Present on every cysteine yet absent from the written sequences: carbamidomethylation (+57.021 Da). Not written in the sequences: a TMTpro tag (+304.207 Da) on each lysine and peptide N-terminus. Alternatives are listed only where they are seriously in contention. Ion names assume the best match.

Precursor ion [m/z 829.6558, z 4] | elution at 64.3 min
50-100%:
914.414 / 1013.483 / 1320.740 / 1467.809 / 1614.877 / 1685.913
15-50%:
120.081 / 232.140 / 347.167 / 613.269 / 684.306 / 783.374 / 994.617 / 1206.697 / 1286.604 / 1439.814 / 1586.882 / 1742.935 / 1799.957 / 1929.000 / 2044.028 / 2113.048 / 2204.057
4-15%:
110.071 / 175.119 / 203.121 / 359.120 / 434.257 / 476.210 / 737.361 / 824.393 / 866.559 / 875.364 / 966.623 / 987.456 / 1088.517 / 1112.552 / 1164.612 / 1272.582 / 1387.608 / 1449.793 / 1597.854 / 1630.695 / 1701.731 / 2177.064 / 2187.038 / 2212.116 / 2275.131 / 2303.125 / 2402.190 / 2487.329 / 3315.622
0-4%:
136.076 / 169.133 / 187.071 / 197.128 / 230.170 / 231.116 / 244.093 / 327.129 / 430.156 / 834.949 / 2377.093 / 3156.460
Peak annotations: 110.071 [immonium H], 120.081 [immonium F], 175.119 [y1], 187.071 [int. GE], 203.121 [int. VM-CO], 231.116 [int. VM], 232.140 [y2], 244.093 [int. GGE], 327.129 [int. PDN], 347.167 [y3], 359.120 [int. GGED], 434.257 [b1], 476.210 [y4], 613.269 [y5], 684.306 [y6], 783.374 [y7], 834.949 [b9-NH3++], 866.559 [b2], 914.414 [y8], 966.623 [a3], 994.617 [b3], 1013.483 [y9], 1112.552 [y10], 1206.697 [b5], 1272.582 [y11], 1320.740 [b6], 1387.608 [y12], 1439.814 [a7], 1449.793 [b7-H2O], 1467.809 [b7], 1586.882 [a8], 1597.854 [b8-NH3], 1614.877 [b8], 1630.695 [y15], 1685.913 [b9], 1701.731 [y16], 1742.935 [b10], 1799.957 [b11], 1929.000 [b12], 2044.028 [b13], 2187.038 [b14-NH3], 2204.057 [b14], 2275.131 [a15], 2303.125 [b15], 2402.190 [b16]
Rank 1: EKQPDNFFAGGEDCVVMVAHEN[Deamidated]GR (99%)
Error: -0.1 ppm; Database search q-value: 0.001; From protein: Neurocan core protein (Ncan, P55067); Residues whose order the peaks leave open: P4-D5

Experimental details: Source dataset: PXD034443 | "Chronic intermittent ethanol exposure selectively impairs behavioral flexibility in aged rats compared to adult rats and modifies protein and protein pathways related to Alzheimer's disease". Taxon: Rattus norvegicus. Cleaved with trypsin. Tandem mass spectra were obtained on Q Exactive HF.